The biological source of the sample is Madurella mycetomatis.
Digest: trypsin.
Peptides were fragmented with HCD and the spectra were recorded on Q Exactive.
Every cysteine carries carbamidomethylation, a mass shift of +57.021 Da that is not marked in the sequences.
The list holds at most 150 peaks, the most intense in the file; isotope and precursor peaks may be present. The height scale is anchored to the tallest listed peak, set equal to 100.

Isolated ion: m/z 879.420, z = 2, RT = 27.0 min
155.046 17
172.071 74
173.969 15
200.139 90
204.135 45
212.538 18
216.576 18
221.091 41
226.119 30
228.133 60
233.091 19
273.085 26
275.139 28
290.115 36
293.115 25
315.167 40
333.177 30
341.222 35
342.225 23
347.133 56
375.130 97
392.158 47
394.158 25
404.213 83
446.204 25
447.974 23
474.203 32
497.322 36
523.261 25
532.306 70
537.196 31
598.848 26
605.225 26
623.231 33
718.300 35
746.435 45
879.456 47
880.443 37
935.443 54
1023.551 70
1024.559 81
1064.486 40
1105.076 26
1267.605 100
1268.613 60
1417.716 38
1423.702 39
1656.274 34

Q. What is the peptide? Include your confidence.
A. GNYGVGGDYETLKAEGK
Est. probability: 99%

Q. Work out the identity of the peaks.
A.
  155.046 b2-NH3
  172.071 b2
  204.135 y2
  315.167 y3-H2O
  333.177 y3
  375.130 b4-NH3
  392.158 b4
  394.158 int YET
  404.213 y4
  474.203 b5-NH3
  532.306 y5
  746.435 y7
  1267.605 y12
  1268.613 y12 M+1
  1423.702 y14

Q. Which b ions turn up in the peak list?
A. b2 and b4.

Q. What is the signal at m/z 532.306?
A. Identity of m/z 532.306: y5 - the last 5 residues (KAEGK), charge 1+.

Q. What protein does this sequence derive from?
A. (S)-2-haloacid dehalogenase (MMYC01_200341, A0A175WHR5), residues 224 to 240.